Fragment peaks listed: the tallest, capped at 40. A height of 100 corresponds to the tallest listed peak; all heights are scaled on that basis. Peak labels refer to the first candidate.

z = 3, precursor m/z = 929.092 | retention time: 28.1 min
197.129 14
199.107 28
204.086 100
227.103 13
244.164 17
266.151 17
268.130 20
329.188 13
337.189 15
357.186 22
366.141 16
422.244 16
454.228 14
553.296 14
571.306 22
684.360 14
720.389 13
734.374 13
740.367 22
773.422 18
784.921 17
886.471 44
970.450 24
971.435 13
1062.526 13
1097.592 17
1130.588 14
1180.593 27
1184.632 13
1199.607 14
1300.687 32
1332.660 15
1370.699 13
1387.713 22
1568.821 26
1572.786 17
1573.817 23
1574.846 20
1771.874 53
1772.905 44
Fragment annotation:
* 422.244 = y3 +FQK
* 773.422 = y6 +THL
* 1097.592 = y9 +PNI
* 1184.632 = y10 +S
* 199.107 = b2 +TP
* 268.130 = b3-18
* 454.228 = b5-18
* 1130.588 = b11-17
* 204.086 = oxonium HexNAc
* 366.141 = oxonium HexHexNAc
* 784.921 = Y0^2+
* 886.471 = Y1^2+
* 1568.821 = Y0
First choice: TPSVSPN(HexNAc2Hex5)ITHLFQK, 90%
Mods: an N-glycan of composition HexNAc2Hex5 on N7
Formula: C117H189N21O56
Bond coverage: 5 of 13
Source protein: Retinal-specific phospholipid-transporting ATPase ABCA4 (Abca4, O35600)
Location: 1462-1475
Species: Mus musculus
Neutral mass: 2784.254 Da
Stretches of unproven order: T1-P2, S3-V4, P6-I8, T9-L11, F12-K14

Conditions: Derived from Mus musculus. Sample details: strain: C57BL/6J; material: retina; extract: global proteome (no glycan enrichment). Digestion enzyme: trypsin. How were the spectra acquired? On LTQ Orbitrap Velos, using HCD.